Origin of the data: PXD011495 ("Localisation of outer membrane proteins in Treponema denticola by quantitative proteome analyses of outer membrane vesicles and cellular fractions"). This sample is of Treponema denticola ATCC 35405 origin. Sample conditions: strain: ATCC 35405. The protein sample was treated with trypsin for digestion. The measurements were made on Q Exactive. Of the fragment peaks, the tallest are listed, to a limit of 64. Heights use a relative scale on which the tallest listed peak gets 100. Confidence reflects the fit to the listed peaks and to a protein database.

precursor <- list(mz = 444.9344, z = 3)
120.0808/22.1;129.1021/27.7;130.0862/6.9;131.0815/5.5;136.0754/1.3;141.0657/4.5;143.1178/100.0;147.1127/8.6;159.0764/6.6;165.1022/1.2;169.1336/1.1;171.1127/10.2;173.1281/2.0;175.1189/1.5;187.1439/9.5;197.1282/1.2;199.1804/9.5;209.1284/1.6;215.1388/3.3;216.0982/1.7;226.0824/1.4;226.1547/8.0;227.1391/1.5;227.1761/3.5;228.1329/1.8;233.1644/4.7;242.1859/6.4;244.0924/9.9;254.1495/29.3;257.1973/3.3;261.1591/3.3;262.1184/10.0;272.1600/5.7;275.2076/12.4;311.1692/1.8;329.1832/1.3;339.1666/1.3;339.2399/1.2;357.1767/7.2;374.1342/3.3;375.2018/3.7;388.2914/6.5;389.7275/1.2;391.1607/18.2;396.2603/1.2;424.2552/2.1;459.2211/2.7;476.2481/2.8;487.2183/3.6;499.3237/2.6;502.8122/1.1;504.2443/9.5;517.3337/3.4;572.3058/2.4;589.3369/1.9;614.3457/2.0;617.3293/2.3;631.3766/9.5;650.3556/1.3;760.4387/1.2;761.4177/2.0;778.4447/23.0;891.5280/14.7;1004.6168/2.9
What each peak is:
F immonium 120.0808
y_1-H2O 129.1021
y_1-NH3 130.0862
internal GT-CO 131.0815
internal GT-H2O 141.0657
a_2 143.1178
y_1 147.1127
internal GT 159.0764
b_2 171.1127
internal TL-CO 187.1439
internal TL-H2O 197.1282
internal LL-CO 199.1804
internal TL 215.1388
internal NE-CO 216.0982
internal NE-H2O 226.0824
internal LL 227.1761
b_3 228.1329
internal LF-CO 233.1644
internal LK 242.1859
internal NE 244.0924
internal IGT-H2O 254.1495
y_2-H2O 257.1973
internal LF 261.1591
internal FN 262.1184
internal IGT 272.1600
y_2 275.2076
b_4-H2O 311.1692
b_4 329.1832
internal NEL-H2O 339.1666
internal NEL 357.1767
internal LFN 375.2018
y_3 388.2914
y_6++ 389.7275
internal FNE 391.1607
b_5-H2O 424.2552
y_4-H2O 499.3237
y_8++ 502.8122
internal LFNE 504.2443
y_4 517.3337
y_5-NH3 614.3457
y_5 631.3766
y_6-H2O 760.4387
y_6-NH3 761.4177
y_6 778.4447
y_7 891.5280
y_8 1004.6168
Peptide matches:
1. GIGTLLFNELKK (secure, 99%)
Elemental formula: C62H105N15O17
Mass error: +0.1 ppm
Explained intensity: 91%
Bond coverage: 10 of 11
From protein: Acetyltransferase, GNAT family (TDE_2748, Q73J28)
Precursor neutral mass: 1331.781 Da
Order not fixed by the main ion series: G1-I2